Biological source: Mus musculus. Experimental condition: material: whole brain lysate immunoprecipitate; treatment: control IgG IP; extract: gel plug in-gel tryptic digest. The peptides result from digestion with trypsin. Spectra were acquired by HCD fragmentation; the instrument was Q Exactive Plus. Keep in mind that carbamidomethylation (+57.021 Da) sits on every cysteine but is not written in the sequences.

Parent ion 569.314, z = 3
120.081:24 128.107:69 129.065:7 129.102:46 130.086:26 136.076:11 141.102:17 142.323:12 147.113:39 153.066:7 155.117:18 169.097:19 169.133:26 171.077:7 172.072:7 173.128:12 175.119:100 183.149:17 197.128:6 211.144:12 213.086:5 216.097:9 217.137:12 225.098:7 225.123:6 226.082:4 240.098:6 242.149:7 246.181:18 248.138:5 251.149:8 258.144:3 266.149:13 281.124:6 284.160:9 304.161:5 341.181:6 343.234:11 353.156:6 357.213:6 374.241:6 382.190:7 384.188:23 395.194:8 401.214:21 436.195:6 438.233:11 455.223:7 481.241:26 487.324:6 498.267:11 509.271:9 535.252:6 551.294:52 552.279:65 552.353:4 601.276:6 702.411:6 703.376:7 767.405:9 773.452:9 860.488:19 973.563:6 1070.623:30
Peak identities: 128.107 a1, 129.102 y1-H2O, 130.086 y1-NH3, 147.113 y1, 246.181 y2, 266.149 b2-H2O, 284.160 b2, 353.156 internal-QSH, 357.213 y3-NH3, 374.241 y3, 395.194 b3-NH3, 481.241 b4-H2O, 487.324 y4, 702.411 y6, 703.376 y13-NH3^2, 767.405 y14-NH3^2, 773.452 y7, 860.488 y8, 973.563 y9, 1070.623 y10
Best match: [Acetyl]-LQQSHPLSASQIQVK (high, 85%); or another sequence or form (very low, 15%)
Mods: acetylation on the N-terminus
Molecular formula: C74H124N22O24
From protein: Spectrin alpha chain, non-erythrocytic 1 (Sptan1, P16546)
Protein positions: 321-335
Order not fixed by the main ion series: L1-Q2, Q3-H5, S10-Q11